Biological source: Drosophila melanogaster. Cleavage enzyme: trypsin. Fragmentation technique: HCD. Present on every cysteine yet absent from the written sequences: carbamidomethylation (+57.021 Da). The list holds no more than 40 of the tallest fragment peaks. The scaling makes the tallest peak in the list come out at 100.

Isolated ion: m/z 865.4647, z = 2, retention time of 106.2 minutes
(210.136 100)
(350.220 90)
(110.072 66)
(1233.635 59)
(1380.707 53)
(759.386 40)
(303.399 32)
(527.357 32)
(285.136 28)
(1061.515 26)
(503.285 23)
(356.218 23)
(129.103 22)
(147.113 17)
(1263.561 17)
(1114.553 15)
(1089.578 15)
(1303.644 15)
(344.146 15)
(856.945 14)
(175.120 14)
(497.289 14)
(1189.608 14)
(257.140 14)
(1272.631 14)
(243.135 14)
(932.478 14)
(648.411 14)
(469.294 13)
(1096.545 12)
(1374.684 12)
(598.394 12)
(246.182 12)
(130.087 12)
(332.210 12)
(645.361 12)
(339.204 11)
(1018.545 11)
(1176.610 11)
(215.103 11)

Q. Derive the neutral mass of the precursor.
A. 1728.915 Da [(m/z − 1.00728) × 2].

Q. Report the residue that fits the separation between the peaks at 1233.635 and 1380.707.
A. The interval measures 147.072 and matches phenylalanine (F), residue mass 147.068.

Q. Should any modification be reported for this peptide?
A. The answer is no.

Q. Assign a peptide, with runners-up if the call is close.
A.
- VLHFGSASDSLIEQVK: 0.99

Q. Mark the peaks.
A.
110.072	imm(H)
129.103	y1-H2O
130.087	y1-NH3
147.113	y1
243.135	internal IE
246.182	y2
257.140	internal HF-CO
285.136	internal HF
332.210	b3-H2O
350.220	b3
356.218	internal LIE
469.294	a4
497.289	b4
503.285	y4
759.386	y14++
856.945	precursor-NH3++
1018.545	y9
1089.578	y10
1096.545	b11-H2O
1114.553	b11
1176.610	y11
1233.635	y12
1380.707	y13